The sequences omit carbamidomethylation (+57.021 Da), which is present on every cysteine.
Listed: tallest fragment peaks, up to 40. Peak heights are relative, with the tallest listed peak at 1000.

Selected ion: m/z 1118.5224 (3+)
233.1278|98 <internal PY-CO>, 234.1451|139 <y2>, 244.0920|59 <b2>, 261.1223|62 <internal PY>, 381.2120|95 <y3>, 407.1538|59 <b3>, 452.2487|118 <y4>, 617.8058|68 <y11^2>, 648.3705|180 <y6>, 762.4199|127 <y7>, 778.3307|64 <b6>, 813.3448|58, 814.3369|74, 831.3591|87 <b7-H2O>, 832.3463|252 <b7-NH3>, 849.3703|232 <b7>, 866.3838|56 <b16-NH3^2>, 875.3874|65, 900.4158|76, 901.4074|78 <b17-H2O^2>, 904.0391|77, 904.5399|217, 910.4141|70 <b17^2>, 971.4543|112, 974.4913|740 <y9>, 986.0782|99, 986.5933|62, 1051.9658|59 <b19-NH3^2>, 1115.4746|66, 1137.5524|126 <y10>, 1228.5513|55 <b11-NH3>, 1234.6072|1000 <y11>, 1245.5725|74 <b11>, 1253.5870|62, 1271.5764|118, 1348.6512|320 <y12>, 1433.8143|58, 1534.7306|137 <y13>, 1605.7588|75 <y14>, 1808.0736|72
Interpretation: QDYENKAPGELGNFGQAWNPYPDNPVAFSK
Estimated confidence: 99%
Lower-ranked matches: none in contention
Modified residues: none; Calculated mass: 3352.5425 Da; Precursor mass error: +0.8 ppm; Intensity explained: 78%; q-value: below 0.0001; From protein: Light harvesting complex protein (LHCP29, D7FPU8); Taxon: Ectocarpus siliculosus

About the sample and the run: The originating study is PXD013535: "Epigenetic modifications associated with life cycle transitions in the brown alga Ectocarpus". The sample material stems from Ectocarpus siliculosus. Sample conditions: strain: Ec32; material: histones from isolated nuclei; extract: acid-extracted histones, SDS-PAGE gel band, protease digest. The protease used was trypsin. Instrument: Q Exactive HF-X, HCD.